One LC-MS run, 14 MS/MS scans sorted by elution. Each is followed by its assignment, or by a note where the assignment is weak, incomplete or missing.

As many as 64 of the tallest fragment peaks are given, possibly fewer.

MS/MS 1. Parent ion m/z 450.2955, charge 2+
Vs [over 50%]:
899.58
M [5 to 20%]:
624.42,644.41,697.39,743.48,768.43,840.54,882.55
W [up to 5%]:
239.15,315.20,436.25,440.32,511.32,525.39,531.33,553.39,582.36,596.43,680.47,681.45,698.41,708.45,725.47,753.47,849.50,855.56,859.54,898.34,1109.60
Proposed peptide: RVIALATR (confidence 0.65); or RVLALATR (confidence 0.35)
The I/L forms fit the peaks equally well.
Peak annotations (top candidate): y5 = 531.33, y6 = 644.41, y7 = 743.48, b5 = 553.39, b6 = 624.42, b7 = 725.47, b2-NH3 = 239.15, b7-NH3 = 708.45, a5 = 525.39, a6 = 596.43, parent = 899.58

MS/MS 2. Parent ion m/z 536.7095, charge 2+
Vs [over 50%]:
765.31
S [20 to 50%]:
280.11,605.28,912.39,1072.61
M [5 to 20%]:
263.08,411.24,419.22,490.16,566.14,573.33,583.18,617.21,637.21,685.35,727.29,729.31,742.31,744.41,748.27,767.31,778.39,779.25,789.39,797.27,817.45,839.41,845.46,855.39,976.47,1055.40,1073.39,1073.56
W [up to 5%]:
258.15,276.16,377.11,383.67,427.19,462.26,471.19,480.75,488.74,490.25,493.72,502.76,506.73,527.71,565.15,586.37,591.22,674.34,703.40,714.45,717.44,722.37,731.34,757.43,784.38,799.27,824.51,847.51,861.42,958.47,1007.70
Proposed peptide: C(cam)FC(cam)DVDEK (confidence 0.90)
Peak annotations: y2 = 276.16, y4 = 490.25, y5 = 605.28, y6 = 765.31, y7 = 912.39, b6 = 797.27, y2-H2O = 258.15, y6-NH3 = 748.27, b4-H2O = 565.15, b6-H2O = 779.25, a2 = 280.11, parent-H2O^2+ = 527.71

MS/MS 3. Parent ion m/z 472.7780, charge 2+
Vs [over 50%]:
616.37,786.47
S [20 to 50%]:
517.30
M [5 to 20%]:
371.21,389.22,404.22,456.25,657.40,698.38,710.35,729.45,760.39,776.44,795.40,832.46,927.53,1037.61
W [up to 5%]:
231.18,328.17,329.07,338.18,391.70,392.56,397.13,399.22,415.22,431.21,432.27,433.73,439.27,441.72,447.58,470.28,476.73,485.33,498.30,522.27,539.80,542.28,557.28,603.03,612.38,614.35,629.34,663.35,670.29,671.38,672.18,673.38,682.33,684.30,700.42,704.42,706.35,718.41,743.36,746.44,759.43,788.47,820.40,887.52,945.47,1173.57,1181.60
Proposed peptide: GTGLVIDAAK (confidence 0.95)
Peak annotations: y4 = 404.22, y5 = 517.30, y6 = 616.37, y7 = 729.45, y8 = 786.47, y9 = 887.52

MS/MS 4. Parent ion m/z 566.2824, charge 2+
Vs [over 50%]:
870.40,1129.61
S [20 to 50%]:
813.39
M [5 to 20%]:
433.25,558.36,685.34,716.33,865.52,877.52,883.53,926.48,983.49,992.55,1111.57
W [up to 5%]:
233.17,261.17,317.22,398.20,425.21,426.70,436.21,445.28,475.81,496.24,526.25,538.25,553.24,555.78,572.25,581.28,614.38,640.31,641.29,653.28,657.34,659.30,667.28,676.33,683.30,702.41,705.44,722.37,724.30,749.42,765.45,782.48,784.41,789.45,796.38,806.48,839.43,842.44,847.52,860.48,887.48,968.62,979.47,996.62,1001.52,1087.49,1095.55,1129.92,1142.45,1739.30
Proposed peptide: none found
Seems to contain ions of: HDATFLQLGK (2+), giving y5 = 558.36, b5 = 572.25, b6 = 685.34, b7 = 813.39, y8 = 877.52, b9 = 983.49, y9 = 992.55

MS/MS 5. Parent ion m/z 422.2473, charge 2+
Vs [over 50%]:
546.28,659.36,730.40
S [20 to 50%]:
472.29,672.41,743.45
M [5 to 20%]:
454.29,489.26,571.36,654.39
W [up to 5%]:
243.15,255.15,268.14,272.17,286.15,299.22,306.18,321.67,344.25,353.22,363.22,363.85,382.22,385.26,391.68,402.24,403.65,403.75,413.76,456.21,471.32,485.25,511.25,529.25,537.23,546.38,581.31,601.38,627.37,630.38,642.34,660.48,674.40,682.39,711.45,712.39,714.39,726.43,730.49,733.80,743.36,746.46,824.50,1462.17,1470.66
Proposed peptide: LAIGWQR (confidence 0.90)
Peak annotations: y3 = 489.26, y4 = 546.28, y5 = 659.36, y6 = 730.40, y2-NH3 = 286.15, y4-NH3 = 529.25, y5-NH3 = 642.34, y5-NH3^2+ = 321.67, int. IGWQ = 485.25
Probably mixed in: VATVSLPR (2+), giving y2 = 272.17, y3 = 385.26, y5 = 571.36, y6 = 672.41, y7 = 743.45

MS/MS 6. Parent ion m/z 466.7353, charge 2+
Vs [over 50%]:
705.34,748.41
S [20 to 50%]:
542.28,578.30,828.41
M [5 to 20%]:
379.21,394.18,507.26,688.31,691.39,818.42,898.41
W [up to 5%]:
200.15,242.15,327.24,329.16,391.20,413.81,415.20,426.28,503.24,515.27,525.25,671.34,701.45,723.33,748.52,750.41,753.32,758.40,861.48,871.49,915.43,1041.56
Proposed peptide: NLYYGFR (confidence 0.85); or another sequence or form (confidence 0.15)
Peak annotations: y3 = 379.21, y4 = 542.28, y5 = 705.34, y6 = 818.42, b3 = 391.20, y4-NH3 = 525.25, y5-NH3 = 688.31
Probably mixed in: ALGLALC(cam)SK (2+), giving b3 = 242.15, y3 = 394.18, b5 = 426.28, y4 = 507.26, y5 = 578.30, y6 = 691.39, y7 = 748.41

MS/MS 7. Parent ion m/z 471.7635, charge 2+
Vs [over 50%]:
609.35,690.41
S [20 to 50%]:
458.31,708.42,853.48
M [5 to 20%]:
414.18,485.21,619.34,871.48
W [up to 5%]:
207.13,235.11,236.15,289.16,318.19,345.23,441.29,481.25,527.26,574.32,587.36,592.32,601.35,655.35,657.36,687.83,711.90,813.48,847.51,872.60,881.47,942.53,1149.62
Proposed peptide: no peptide assigned

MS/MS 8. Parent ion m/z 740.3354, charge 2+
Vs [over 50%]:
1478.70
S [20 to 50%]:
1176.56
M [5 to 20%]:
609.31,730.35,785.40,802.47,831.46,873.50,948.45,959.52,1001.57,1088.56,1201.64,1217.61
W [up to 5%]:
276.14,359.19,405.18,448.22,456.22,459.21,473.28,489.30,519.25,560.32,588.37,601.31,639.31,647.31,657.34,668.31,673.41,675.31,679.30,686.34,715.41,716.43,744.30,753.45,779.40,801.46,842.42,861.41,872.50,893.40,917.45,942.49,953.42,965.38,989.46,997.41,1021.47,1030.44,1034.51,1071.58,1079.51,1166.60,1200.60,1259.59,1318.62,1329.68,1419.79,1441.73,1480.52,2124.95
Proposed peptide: no reliable match

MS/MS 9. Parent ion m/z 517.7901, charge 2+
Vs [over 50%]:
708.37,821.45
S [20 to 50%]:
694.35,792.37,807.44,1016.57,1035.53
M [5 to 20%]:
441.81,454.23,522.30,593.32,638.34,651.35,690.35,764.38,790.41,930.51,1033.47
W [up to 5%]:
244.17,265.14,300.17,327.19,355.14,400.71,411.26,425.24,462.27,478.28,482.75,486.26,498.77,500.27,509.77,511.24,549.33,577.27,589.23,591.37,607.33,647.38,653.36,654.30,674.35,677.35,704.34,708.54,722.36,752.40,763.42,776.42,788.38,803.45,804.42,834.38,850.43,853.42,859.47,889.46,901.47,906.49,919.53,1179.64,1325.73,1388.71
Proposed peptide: not identified

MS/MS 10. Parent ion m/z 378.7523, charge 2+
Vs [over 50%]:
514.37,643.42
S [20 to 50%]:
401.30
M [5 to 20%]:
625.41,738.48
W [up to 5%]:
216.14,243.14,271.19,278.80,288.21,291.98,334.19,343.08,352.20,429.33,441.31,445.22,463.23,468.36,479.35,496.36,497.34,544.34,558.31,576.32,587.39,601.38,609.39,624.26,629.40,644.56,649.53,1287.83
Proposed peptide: unassigned

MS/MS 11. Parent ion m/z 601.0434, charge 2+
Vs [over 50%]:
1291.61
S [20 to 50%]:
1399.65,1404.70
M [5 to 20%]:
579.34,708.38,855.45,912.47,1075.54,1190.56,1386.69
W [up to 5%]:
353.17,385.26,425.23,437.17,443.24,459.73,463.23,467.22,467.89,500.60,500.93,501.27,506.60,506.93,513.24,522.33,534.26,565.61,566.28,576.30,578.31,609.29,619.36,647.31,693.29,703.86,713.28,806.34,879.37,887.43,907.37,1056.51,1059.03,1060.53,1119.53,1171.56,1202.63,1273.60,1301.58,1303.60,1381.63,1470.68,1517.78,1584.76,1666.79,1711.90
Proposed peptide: no confident match

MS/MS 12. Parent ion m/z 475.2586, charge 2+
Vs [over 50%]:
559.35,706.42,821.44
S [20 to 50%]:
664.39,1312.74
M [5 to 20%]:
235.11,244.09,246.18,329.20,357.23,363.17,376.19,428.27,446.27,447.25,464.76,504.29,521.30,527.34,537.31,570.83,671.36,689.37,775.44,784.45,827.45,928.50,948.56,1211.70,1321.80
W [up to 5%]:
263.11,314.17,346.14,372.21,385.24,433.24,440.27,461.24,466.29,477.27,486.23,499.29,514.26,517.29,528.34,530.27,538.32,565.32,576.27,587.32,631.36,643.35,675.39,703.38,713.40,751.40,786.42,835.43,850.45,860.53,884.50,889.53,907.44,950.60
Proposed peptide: GADFLAEVK (confidence 0.85); or another sequence or form (confidence 0.15)
Peak annotations: y2 = 246.18, y4 = 446.27, y5 = 559.35, y6 = 706.42, y7 = 821.44, b3 = 244.09, b5-H2O = 486.23, int. LAE = 314.17, int. DFL = 376.19, int. FLAE = 461.24

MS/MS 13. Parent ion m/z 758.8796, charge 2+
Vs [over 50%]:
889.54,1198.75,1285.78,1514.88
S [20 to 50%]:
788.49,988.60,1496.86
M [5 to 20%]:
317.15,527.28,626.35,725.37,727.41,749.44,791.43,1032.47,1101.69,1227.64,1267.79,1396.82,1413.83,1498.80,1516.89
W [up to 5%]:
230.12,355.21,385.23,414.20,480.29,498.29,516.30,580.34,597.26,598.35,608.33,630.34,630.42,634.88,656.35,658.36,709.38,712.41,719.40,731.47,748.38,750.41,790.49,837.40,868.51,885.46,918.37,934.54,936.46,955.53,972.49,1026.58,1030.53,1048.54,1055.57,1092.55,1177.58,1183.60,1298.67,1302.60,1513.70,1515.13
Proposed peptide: none found
Seems to contain ions of: TQSPIVTGTSVIALK (2+), giving b5 = 527.28, b6 = 626.35, y6 = 630.42, y7 = 731.47, y8 = 788.49, b9 = 885.46, y9 = 889.54, y10 = 988.60, y11 = 1101.69, y12 = 1198.75, y13 = 1285.78, y14 = 1413.83

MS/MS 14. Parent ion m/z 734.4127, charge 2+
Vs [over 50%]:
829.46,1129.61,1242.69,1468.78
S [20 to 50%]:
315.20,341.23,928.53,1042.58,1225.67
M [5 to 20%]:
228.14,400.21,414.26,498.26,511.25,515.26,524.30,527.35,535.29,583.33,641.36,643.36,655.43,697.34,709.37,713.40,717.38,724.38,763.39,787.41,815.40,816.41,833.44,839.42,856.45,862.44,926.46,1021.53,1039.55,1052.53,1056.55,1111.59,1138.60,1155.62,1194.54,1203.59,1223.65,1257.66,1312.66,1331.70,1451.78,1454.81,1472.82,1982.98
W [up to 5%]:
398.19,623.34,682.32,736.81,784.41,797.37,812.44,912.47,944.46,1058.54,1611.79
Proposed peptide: unidentified

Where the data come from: Sample origin: Phytophthora nicotianae. Sample conditions: material: zoospore flagella membrane fraction; time: zoospore stage; medium: V8 liquid medium, then 2% water agar for 7 days, zoospores released in water; extract: membrane-enriched (Mem-PER), SDS-PAGE gel band in-gel tryptic digest. The protein sample was treated with trypsin for digestion. Acquisition instrument: timsTOF Pro.